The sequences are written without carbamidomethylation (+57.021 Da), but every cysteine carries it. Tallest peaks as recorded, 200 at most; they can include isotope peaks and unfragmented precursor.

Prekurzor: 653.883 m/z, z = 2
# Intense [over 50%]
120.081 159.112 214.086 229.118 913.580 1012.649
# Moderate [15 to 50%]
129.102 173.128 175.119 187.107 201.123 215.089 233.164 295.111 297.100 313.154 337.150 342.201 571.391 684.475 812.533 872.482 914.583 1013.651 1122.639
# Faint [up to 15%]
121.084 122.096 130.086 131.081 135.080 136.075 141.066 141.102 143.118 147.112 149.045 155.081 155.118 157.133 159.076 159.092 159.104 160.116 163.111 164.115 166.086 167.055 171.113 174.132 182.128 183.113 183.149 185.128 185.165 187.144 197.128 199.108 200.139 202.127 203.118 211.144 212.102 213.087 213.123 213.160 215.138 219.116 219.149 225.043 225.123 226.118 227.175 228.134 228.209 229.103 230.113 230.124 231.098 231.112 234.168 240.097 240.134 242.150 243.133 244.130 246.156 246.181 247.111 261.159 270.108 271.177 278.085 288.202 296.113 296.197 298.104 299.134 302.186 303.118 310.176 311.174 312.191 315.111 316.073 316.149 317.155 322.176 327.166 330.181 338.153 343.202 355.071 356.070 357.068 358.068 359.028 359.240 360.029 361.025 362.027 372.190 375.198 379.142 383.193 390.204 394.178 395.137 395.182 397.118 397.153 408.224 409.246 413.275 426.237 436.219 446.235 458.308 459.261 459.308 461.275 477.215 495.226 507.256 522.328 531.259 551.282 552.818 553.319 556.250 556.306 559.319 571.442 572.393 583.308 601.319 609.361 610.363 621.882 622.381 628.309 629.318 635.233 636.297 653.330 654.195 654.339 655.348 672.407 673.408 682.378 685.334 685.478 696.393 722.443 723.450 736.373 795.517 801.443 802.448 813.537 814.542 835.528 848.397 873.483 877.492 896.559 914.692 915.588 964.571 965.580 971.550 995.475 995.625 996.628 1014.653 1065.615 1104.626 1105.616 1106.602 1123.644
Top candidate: FM(ox)VTQILVALR, 0.99
Molecular formula: C60H103N15O15S; Calculated mass: 1305.7479 Da; Matched intensity: 34%; Neutral mass: 1305.751 Da; Order not fixed by the main ion series: F1-M2
Labelled peaks: 1012.649 y9, 120.081 imm. F, 913.580 y8, 295.111 b2, 1013.651 y9 isotope, 914.583 y8 isotope, 812.533 y7, 175.119 y1, 571.391 y5, 684.475 y6, 231.112 b2-64, 1014.653 y9 2nd isotope, 359.240 y3, 813.537 y7 isotope, 458.308 y4, 394.178 b3, 915.588 y8 2nd isotope, 572.393 y5 isotope, 296.113 b2 isotope, 288.202 y2, 685.478 y6 isotope, 330.181 b3-64, 621.882 precursor-64(2+), 622.381 precursor-64(2+) isotope, 121.084 imm. F isotope, 477.215 b4-18, 995.625 y9-17, 459.308 y4 isotope, 395.182 b3 isotope, 814.542 y7 2nd isotope, 495.226 b4, 271.177 y2-17, 896.559 y8-17, 996.628 y9-17 isotope, 736.373 b6

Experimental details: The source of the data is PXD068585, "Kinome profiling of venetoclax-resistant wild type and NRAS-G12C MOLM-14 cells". The sample was obtained from Homo sapiens. The study asks how acute myeloid leukemia cells become resistant to venetoclax and gilteritinib, with RAS pathway stimulation as the suspected cause. Kinome profiling by multiplexed kinase inhibitor bead enrichment compared MOLM-14 cells with wild type or G12C-mutant NRAS, either treatment-naive or venetoclax resistant. Experimental condition: strain: MOLM-14; material: cells; genotype: NRAS G12C; extract: multiplexed kinase inhibitor bead enrichment. The proteins underwent trypsin digestion. Peptides were fragmented with HCD and the spectra were recorded on Q Exactive HF.